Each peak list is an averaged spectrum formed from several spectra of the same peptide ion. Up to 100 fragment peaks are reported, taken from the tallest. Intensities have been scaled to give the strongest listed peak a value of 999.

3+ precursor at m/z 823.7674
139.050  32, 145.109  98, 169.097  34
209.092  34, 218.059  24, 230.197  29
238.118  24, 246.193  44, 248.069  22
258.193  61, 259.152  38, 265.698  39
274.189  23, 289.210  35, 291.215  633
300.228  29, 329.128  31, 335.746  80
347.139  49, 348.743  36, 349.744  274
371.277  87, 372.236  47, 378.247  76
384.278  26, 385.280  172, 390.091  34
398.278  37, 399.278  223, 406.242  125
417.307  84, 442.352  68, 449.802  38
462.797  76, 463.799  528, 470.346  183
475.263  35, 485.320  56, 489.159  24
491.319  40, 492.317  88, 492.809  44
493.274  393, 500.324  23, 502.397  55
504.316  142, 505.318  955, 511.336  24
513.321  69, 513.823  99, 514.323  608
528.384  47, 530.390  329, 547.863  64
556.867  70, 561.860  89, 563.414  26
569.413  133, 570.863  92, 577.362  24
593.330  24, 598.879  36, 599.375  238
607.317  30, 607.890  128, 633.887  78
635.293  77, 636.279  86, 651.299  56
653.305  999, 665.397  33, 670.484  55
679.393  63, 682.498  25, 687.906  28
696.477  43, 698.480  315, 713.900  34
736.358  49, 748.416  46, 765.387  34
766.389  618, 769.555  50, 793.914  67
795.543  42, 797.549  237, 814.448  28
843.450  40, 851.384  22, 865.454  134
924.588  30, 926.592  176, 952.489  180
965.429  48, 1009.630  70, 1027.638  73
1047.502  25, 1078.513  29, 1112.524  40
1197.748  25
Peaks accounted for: 291.215 -> y1 +K(itraq4), 406.242 -> y2 +D, 493.274 -> y3 +S, 653.305 -> y4 +C(cam), 766.389 -> y5 +I, 865.454 -> y6 +V, 952.489 -> y7 +S, 1112.524 -> y8 +C(cam), 417.307 -> b1 +(itraq4)-K(itraq4), 530.390 -> b2 +L, 265.698 -> b2^2, 698.480 -> b4 +PA, 349.744 -> b4^2, 797.549 -> b5 +V, 399.278 -> b5^2, 926.592 -> b6 +E, 463.799 -> b6^2, 1027.638 -> b7 +T, 514.323 -> b7^2, 570.863 -> b8^2 +L, 1197.748 -> b9 +G, 599.375 -> b9^2, 679.393 -> b10^2 +C(cam), 274.189 -> y1-NH3, 475.263 -> y3-H2O, 635.293 -> y4-H2O, 636.279 -> y4-NH3, 1009.630 -> b7-H2O, 505.318 -> b7-H2O^2, 561.860 -> b8-H2O^2, 793.914 -> b12-H2O^2, 843.450 -> b13-H2O^2, 502.397 -> a2, 670.484 -> a4, 769.555 -> a5, 169.097 -> internal PA, 218.059 -> internal GC(cam), 248.069 -> internal C(cam)S, 329.128 -> internal C(cam)SV-H2O, 347.139 -> internal C(cam)SV, 145.109 -> intact tag
Proposed sequence: (itraq4)-K(itraq4)LPAVETLGC(cam)C(cam)SVIC(cam)SDK(itraq4) [very strong]
Modifications: an iTRAQ 4-plex tag on the N-terminus, an iTRAQ 4-plex tag on K1, carbamidomethylation on C10, carbamidomethylation on C11, carbamidomethylation on C15 and an iTRAQ 4-plex tag on K18
Elemental formula: C96[13C]9H181N26[15N]3O32S3
Calculated monoisotopic mass: 2468.2803 Da
Share of listed intensity explained: 73%
Order not fixed by the main ion series: P3-A4

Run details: Sample source (organism): Plasmodium falciparum. The experiment used HCD for fragmentation.